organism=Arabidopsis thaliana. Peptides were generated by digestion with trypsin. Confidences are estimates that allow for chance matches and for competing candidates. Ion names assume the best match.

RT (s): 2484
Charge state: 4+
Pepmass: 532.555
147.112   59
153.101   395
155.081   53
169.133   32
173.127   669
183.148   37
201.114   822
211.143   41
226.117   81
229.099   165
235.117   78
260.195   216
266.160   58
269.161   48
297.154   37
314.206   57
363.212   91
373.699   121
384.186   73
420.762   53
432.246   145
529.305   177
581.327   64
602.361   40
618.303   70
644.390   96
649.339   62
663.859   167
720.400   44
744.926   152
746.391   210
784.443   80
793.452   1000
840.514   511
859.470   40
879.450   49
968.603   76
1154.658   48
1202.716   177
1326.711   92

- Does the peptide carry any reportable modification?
  None to report.

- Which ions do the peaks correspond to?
  y1 at 147.112, int. PG at 155.081, a2 at 173.127, int. LP-28 at 183.148, int. LP at 211.143, int. PGA at 226.117, int. PM at 229.099, int. PH at 235.117, y2 at 260.195, y5^2 at 266.160, int. PGAA at 297.154, b3 at 314.206, int. PHK at 363.212, int. PGAAS at 384.186, y8^2 at 420.762, y4 at 432.246, y16^3 at 529.305, int. PVLVGD at 581.327, y6 at 644.390, y15^2 at 744.926, y16-18^2 at 784.443, y16^2 at 793.452, y8 at 840.514, y9 at 968.603, y11 at 1202.716

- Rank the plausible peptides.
  1. SLLPMPGAASPHKPVLVGDLK (prob. 0.99)

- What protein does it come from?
  Cleavage and polyadenylation specificity factor subunit 2 (CPSF100, Q9LKF9), residues 646 to 666 (not unique: other genes encoding it, 3).